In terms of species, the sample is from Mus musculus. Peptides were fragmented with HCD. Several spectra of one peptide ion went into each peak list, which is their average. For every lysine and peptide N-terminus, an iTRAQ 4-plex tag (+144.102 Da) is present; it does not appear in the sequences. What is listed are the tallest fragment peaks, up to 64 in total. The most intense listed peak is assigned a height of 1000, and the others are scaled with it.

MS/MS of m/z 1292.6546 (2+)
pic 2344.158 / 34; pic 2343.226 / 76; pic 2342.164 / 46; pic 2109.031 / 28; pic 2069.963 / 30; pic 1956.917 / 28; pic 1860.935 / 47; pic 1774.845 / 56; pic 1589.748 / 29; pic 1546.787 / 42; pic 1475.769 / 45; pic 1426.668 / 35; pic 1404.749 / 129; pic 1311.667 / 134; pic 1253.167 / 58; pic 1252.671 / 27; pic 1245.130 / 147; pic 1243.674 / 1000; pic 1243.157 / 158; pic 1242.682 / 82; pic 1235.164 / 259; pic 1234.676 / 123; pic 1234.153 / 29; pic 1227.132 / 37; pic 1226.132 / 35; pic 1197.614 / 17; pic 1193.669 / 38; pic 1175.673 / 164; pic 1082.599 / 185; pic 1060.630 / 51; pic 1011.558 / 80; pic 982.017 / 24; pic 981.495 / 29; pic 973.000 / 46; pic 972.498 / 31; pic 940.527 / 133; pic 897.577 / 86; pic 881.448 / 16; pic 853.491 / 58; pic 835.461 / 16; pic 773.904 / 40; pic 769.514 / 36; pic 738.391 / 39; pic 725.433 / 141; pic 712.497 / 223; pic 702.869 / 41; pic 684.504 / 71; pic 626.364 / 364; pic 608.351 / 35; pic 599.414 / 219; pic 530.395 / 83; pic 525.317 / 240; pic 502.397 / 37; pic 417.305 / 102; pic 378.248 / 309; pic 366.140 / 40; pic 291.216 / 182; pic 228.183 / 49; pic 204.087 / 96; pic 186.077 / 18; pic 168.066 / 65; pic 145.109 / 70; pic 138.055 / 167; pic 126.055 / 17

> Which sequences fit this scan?
KLS(ph)IGQYDNDAASQVTFSK
Confidence: 99%

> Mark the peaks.
y1 291.22, y2 378.25, y3 525.32, y4 626.36, y5 725.43, y6 853.49, y7 940.53, y8 1011.56, y9 1082.60, y10 1197.61, y11 1311.67, y13 1589.75, y15 1774.85, b1 417.31, b2 530.40, y4-H2O 608.35, b3-H3PO4 599.41, b4-H3PO4 712.50, b5-H3PO4 769.51, b6-H3PO4 897.58, b7-H3PO4 1060.63, b8-H3PO4 1175.67, b10-H3PO4 1404.75, b10-H3PO4++ 702.87, b11-H3PO4 1475.77, b11-H3PO4++ 738.39, b12-H3PO4++ 773.90, b14-H3PO4++ 881.45, a2 502.40, p-H3PO4++ 1243.67, intact tag 145.11

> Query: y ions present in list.
y1, y2, y3, y4, y5, y6, y7, y8, y9, y10, y11, y13 and y15.